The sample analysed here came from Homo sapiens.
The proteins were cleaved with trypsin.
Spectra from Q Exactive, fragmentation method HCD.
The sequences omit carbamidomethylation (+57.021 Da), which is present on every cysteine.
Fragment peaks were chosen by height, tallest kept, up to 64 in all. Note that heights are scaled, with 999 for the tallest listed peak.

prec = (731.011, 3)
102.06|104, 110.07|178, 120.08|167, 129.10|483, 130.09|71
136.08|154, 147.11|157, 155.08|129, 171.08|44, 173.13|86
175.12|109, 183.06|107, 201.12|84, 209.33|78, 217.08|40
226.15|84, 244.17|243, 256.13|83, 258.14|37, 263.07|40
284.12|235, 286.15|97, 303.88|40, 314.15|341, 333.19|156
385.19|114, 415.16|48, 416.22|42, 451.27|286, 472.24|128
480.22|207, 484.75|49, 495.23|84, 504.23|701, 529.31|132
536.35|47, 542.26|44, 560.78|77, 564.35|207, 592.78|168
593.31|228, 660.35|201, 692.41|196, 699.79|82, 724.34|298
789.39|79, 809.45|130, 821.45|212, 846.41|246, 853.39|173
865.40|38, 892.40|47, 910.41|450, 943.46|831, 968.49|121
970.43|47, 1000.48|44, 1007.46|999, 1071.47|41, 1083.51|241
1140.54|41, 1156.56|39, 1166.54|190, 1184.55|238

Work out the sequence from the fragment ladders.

The neutral mass calculated from the precursor m/z 731.011 and charge 3+ is 2190.011 Da.

y-ion ladder, read starting at the C-terminus, from H2O plus a proton (19.018):
y1 175.12: +156.10 = R
y3 333.19: +158.07 = a gap, perhaps A + S, or G + T
y4 480.22: +147.03 = M(+15.99)
y5 593.31: +113.09 = L/I
y6 724.34: +131.03 = M
y7 853.39: +129.05 = E
y8 910.41: +57.02 = G
y9 1007.46: +97.05 = P
Intact peptide (MH+) less the final y ion: 1183.56 = an unresolved gap

b series, read from the N-terminus, beginning at a proton (1.007):
b2 201.12: +200.11 = a gap, perhaps L/I + S, or T + V
b4 451.27: +250.15 = a gap, perhaps H + L/I
b5 564.35: +113.08 = L/I
b6 692.41: +128.06 = Q
b7 821.45: +129.04 = E
b8 968.49: +147.04 = M(+15.99)
b9 1083.51: +115.02 = D
b10 1184.55: +101.04 = T

Combined: [gap 200.11][gap 250.15]LQEM[+15.9949]DTPGEMLM[+15.9949][gap 158.07]R. These steps give only the mass of each gap. Any L could be I.

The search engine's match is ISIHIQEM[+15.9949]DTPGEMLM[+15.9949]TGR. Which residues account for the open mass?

The gap of 200.11 is IS, calculated 200.116.
The gap of 250.15 is IH, calculated 250.143.
The gap of 158.07 is TG, calculated 158.069.
Calculated mass 2190.012 Da; observed 2190.011 Da.

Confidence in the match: confident, 99%
Peak assignments: [(175.12, "y1 +R"), (333.19, "y3 +TG"), (480.22, "y4 +M[+15.9949]"), (593.31, "y5 +L"), (724.34, "y6 +M"), (853.39, "y7 +E"), (910.41, "y8 +G"), (1007.46, "y9 +P"), (504.23, "y9++"), (201.12, "b2 +IS"), (451.27, "b4 +IH"), (564.35, "b5 +I"), (692.41, "b6 +Q"), (821.45, "b7 +E"), (968.49, "b8 +M[+15.9949]"), (484.75, "b8++"), (1083.51, "b9 +D"), (542.26, "b9++"), (1184.55, "b10 +T"), (592.78, "b10++"), (416.22, "y4-CH4SO"), (529.31, "y5-CH4SO"), (660.35, "y6-CH4SO"), (789.39, "y7-CH4SO"), (846.41, "y8-CH4SO"), (892.40, "y8-H2O"), (943.46, "y9-CH4SO"), (472.24, "y9-CH4SO++"), (495.23, "y9-H2O++"), (1166.54, "b10-H2O"), (173.13, "a2"), (536.35, "a5"), (1156.56, "a10"), (155.08, "int PG"), (217.08, "int DT"), (256.13, "int TPG"), (263.07, "int M[+15.9949]D"), (284.12, "int PGE"), (415.16, "int PGEM"), (102.06, "immonium E"), (110.07, "immonium H")]